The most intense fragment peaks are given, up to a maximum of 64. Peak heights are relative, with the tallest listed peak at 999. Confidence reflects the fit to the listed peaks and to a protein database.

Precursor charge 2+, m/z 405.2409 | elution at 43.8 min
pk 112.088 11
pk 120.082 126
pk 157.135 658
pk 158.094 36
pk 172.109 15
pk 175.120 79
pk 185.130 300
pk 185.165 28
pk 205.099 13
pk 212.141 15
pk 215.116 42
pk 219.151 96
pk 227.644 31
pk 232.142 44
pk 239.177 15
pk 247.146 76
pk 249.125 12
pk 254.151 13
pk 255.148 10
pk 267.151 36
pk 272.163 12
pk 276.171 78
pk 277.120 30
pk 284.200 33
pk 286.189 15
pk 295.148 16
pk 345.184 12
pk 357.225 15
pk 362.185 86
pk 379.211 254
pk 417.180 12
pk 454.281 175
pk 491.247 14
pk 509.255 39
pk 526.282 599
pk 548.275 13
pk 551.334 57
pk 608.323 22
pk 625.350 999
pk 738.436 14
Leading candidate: AIVFFGR - near certain
Mods: none; Molecular formula: C40H60N10O8; Precursor error: +9.5 ppm; Intensity explained: 86%; Source protein: Amine oxidase [copper-containing] 3 (AOC3, Q16853); Location: 126-132; Species: Homo sapiens
Peak labels: imm. R-NH3 112.088, imm. F 120.082, a2 157.135, y1-NH3 158.094, y1 175.120, b2 185.130, internal FG 205.099, y2-NH3 215.116, internal VF-CO 219.151, y2 232.142, internal VF 247.146, internal FF-CO 267.151, b3 284.200, internal FF 295.148, y3-NH3 362.185, y3 379.211, y4-NH3 509.255, y4 526.282, y5-NH3 608.323, y5 625.350, y6 738.436

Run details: The sample analysed here came from Homo sapiens. Method used for fragmentation: HCD.